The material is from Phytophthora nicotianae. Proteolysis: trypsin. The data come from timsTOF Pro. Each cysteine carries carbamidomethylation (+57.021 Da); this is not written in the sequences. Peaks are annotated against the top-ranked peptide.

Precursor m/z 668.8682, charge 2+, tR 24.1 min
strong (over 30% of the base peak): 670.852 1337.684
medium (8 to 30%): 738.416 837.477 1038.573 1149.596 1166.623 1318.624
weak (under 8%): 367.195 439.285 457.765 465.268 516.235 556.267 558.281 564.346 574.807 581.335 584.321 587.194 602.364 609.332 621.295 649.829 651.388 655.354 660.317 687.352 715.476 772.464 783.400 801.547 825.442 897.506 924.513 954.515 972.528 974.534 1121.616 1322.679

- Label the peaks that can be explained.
  1166.623: y11
1038.573: y10
738.416: y7
837.477: y8
1149.596: y11-17
924.513: y9
574.807: y11-18^2
651.388: y6
564.346: y5

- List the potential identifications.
  AVQNSVSSVVIPH
Confidence in the match: 0.99

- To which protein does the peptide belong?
  Uncharacterized protein (AM587_10009776, A0A0W8C199), residues 116 to 128 (other genes whose proteins hold it: 1).

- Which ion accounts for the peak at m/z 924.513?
  Ion: y9. m/z: 924.513. Corresponds to the last 9 residues (SVSSVVIPH), charge 1+.

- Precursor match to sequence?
  The computed m/z is 668.8646; the error is therefore +5.4 ppm.

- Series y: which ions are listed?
  y5, y6, y7, y8, y9, y10 and y11.